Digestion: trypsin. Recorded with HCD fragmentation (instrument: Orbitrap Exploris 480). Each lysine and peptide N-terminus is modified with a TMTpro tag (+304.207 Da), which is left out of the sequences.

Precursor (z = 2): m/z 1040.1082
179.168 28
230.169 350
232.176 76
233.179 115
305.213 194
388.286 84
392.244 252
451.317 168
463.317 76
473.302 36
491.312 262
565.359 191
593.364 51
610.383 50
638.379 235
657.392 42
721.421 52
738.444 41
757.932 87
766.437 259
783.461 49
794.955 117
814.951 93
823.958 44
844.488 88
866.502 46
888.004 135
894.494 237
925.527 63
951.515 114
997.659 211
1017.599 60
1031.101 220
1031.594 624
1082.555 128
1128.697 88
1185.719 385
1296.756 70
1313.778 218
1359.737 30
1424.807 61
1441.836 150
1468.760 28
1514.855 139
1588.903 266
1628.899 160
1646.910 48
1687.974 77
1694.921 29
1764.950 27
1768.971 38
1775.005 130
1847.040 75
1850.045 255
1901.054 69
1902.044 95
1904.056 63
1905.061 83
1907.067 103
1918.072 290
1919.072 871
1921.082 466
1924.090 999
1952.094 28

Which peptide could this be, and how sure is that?
SVFQQGMKNK, 0.99

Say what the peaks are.
y1 451.317
y2 565.359
y3 997.659
y4 1128.697
y5 1185.719
y5^2 593.364
y6 1313.778
y6^2 657.392
y7 1441.836
y7^2 721.421
y8 1588.903
y8^2 794.955
y9 1687.974
y9^2 844.488
b1 392.244
b2 491.312
b3 638.379
b4 766.437
b5 894.494
b6 951.515
b7 1082.555
b8 1514.855
b8^2 757.932
b9 1628.899
b9^2 814.951
y6-17 1296.756
y7-17 1424.807
b2-18 473.302
a2 463.317
a3 610.383
a4 738.444
a5 866.502
p-18^2 1031.101
p-17^2 1031.594
tag ion 305.213